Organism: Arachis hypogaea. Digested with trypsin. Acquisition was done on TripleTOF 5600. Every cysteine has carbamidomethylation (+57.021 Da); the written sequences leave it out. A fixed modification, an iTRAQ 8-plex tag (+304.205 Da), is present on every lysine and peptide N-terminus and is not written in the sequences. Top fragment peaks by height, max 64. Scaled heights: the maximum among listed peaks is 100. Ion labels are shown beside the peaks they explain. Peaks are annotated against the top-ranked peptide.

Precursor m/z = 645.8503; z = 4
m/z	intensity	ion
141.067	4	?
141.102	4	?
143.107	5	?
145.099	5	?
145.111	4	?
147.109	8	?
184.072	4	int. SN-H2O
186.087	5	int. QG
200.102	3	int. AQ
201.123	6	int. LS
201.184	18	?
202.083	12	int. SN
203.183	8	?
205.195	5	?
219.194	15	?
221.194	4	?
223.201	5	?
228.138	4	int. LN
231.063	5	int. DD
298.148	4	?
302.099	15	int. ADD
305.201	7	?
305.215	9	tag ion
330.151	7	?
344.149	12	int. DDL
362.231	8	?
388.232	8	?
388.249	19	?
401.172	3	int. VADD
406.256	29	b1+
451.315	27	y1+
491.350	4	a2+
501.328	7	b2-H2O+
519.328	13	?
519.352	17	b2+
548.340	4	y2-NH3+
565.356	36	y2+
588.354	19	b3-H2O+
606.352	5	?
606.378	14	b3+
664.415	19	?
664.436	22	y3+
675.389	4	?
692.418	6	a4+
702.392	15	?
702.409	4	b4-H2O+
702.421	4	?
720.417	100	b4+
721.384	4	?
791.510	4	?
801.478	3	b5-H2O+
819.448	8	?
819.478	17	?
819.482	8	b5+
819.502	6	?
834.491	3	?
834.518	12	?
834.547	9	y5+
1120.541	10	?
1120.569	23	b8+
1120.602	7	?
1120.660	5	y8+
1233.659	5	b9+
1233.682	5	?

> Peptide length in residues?
It has 19 residues.

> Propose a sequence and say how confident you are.
TLSNVADDLLNSAQGIVNK 99%

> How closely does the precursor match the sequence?
Theoretical m/z = 645.8668, thus error = -25.5 ppm.

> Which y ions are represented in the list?
y1, y2, y3, y5 and y8.

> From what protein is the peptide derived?
BED-type domain-containing protein (Ahy_A01g001245, A0A445EMG9), residues 766 to 784; it is shared, with other genes numbering 1.

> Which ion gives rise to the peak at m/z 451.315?
The peak at m/z 451.315 belongs to y1+, i.e. the last residue (K), charge 1+.